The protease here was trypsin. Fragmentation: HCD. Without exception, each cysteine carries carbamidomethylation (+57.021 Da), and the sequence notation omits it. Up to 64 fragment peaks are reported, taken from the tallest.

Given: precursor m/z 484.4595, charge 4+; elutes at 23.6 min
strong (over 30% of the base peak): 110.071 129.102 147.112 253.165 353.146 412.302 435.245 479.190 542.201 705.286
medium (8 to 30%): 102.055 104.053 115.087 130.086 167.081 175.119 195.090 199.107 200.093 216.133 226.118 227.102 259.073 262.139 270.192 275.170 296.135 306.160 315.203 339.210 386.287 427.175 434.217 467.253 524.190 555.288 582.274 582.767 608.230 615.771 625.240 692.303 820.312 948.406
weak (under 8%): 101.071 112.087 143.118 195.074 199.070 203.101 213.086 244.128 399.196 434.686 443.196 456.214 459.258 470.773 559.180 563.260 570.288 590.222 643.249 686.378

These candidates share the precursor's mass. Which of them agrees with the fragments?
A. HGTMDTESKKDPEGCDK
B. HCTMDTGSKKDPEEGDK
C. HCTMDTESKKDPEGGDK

Choose A, HGTMDTESKKDPEGCDK. How many b and y ions match? 15 for A, 2 for B and 2 for C.

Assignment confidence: firm
Peak identities:
- 102.055: immonium E
- 104.053: immonium M
- 110.071: immonium H
- 129.102: y1-H2O
- 130.086: y1-NH3
- 147.112: y1
- 195.090: b2
- 199.107: int PE-CO
- 213.086: int DP
- 216.133: int SK
- 227.102: int PE
- 244.128: y2-H2O
- 262.139: y2
- 296.135: b3
- 353.146: y6++
- 427.175: b4
- 459.258: int SKKD
- 479.190: y4
- 524.190: b5-H2O
- 542.201: b5
- 559.180: int PEGCD
- 582.274: y10++
- 590.222: y5-H2O
- 608.230: y5
- 615.771: b11++
- 625.240: b6-H2O
- 643.249: b6
- 705.286: y6
- 820.312: y7
- 948.406: y8